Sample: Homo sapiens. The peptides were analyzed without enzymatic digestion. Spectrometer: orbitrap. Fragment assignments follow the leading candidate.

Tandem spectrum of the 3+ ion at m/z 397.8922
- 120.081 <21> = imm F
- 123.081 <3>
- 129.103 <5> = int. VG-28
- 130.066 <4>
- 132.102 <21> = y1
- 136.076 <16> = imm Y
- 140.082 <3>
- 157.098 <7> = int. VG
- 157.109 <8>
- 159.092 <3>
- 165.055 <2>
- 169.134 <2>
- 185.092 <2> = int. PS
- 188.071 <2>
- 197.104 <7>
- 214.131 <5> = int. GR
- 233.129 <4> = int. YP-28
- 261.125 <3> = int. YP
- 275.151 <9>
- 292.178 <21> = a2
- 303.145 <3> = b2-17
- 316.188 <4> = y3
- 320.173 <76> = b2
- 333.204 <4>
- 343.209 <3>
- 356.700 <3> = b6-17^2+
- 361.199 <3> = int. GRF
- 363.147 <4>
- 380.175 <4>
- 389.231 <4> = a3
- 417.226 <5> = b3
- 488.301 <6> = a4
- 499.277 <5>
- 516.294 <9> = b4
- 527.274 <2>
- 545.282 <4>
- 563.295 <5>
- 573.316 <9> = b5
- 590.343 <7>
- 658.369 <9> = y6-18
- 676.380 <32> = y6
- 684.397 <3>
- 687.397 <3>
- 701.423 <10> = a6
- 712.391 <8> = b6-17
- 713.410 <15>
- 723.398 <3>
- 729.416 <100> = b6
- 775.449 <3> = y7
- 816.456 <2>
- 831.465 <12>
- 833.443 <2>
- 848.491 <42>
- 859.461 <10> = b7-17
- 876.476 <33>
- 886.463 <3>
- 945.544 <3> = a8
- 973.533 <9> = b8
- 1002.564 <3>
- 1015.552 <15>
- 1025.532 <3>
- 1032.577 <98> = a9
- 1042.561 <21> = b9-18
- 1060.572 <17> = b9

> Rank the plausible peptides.
RYPVGRFPSL, probability 99%

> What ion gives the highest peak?
It is b6 at m/z 729.416: the first 6 residues (RYPVGR), charge 1+.

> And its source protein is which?
Protein fem-1 homolog A (FEM1A, Q9BSK4), residues 552 to 561.

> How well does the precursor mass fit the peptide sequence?
The error is -1.1 ppm, given a calculated m/z of 397.8926.

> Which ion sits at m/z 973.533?
m/z 973.533 is b8: the first 8 residues (RYPVGRFP), charge 1+.